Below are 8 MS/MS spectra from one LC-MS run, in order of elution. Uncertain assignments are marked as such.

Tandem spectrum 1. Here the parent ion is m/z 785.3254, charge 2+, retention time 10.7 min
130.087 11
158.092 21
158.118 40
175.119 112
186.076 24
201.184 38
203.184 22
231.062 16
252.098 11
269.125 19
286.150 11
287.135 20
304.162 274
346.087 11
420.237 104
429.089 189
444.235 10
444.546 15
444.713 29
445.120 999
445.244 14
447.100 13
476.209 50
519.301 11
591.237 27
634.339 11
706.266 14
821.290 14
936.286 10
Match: [iTRAQ8plex]-DVDDDDDGDER
Reliability: high
Monoisotopic mass: 1568.6381 Da
Mass error: -1.2 ppm
Protein match: ATP-binding cassette sub-family F member 1 (Abcf1, Q6MG08)
Neutral mass: 1568.636 Da
Annotated peaks:
- 175.119: y1
- 304.162: y2
- 476.209: y4
- 591.237: y5
- 706.266: y6
- 821.290: y7
- 420.237: b1
- 519.301: b2
- 634.339: b3
- 158.092: y1-NH3
- 286.150: y2-H2O
- 287.135: y2-NH3
- 346.087: int(DDD)

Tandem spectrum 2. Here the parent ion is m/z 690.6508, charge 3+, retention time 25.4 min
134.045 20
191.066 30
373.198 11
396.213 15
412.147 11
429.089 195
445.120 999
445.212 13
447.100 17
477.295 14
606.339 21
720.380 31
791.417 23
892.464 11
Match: [iTRAQ8plex]-TAENATSGETLEENGAGD
Reliability: fairly high
Monoisotopic mass: 2068.9340 Da
Mass error: -1.6 ppm
Protein match: Proliferation-associated protein 2G4 (Pa2g4, Q6AYD3)
Neutral mass: 2068.931 Da
Annotated peaks:
- 134.045: y1
- 191.066: y2
- 477.295: b2
- 606.339: b3
- 720.380: b4
- 791.417: b5
- 892.464: b6

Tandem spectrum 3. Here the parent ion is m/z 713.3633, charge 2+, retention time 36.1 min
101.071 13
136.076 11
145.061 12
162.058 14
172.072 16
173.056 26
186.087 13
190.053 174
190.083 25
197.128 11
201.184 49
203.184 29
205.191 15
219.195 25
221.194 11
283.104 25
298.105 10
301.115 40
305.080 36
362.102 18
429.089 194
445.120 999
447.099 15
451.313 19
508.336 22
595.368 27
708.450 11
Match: [Acetyl]-M[Oxidation]DAASPTATAK[iTRAQ8plex]
Reliability: medium
Neutral mass: 1424.712 Da
Annotated peaks:
- 451.313: y1
- 190.053: b1
- 305.080: b2
- 162.058: a1

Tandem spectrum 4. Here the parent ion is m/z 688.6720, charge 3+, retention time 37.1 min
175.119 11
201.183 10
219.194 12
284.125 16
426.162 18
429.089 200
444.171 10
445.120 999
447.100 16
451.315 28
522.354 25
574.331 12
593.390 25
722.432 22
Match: [Acetyl]-AENSLSDGGPADSVEAAK[iTRAQ8plex]
Reliability: fairly high
Monoisotopic mass: 2062.9962 Da
Mass error: -1.0 ppm
Neutral mass: 2062.994 Da
Annotated peaks:
- 451.315: y1
- 522.354: y2
- 593.390: y3
- 722.432: y4
- 444.171: b4
- 426.162: b4-H2O

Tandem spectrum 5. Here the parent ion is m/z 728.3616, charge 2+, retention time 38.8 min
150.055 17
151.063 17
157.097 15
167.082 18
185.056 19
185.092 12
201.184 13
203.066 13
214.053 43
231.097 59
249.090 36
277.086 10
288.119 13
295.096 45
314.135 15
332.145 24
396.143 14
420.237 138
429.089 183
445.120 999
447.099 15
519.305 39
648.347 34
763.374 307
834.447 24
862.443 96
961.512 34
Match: [iTRAQ8plex]-DVEDVVVTM[Oxidation]E
Reliability: high
Monoisotopic mass: 1454.7117 Da
Mass error: -2.1 ppm
Protein match: Bystin (Bysl, Q80WL2)
Neutral mass: 1454.709 Da
Annotated peaks:
- 295.096: y2
- 396.143: y3
- 420.237: b1
- 519.305: b2
- 648.347: b3
- 763.374: b4
- 862.443: b5
- 961.512: b6
- 231.097: y2-CH4SO
- 277.086: y2-H2O
- 332.145: y3-CH4SO
- 834.447: a5

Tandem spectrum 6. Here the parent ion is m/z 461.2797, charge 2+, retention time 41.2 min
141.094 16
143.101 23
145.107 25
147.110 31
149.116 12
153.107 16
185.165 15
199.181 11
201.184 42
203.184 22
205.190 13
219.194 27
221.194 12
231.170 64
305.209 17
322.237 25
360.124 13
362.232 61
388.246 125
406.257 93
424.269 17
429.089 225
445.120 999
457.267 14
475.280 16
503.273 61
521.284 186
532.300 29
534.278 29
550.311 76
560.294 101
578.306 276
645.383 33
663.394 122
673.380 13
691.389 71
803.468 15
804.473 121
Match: no peptide assigned
Neutral mass: 920.545 Da

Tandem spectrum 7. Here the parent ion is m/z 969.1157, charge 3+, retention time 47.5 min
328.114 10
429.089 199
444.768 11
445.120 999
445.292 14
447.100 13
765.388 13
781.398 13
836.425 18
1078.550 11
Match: [iTRAQ8plex]-EEFASTC[Carbamidomethyl]PDDEEIELAYEQVAR
Reliability: low
Neutral mass: 2904.325 Da
Annotated peaks:
- 765.388: y6
- 836.425: y7
- 1078.550: y9
- 781.398: b4

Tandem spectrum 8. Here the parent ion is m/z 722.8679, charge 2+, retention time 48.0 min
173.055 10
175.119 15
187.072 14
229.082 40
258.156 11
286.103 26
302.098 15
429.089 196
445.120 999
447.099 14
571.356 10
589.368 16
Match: [Acetyl]-ADGELNVDSLITR
Reliability: fairly high
Monoisotopic mass: 1443.7205 Da
Mass error: +0.5 ppm
Protein match: Serine/threonine-protein phosphatase PP1-beta catalytic subunit (Ppp1cb, P62142)
Neutral mass: 1443.721 Da
Annotated peaks:
- 175.119: y1
- 589.368: y5
- 229.082: b2
- 286.103: b3
- 258.156: y2-H2O
- 571.356: y5-H2O

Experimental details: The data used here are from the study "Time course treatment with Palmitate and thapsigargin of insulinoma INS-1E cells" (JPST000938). The origin of the sample is Rattus rattus. Sample details: material: INS-1E insulinoma cells; strain: INS-1E. For digestion, trypsin was used. The instrument was LTQ Orbitrap Velos, and the fragmentation method was HCD.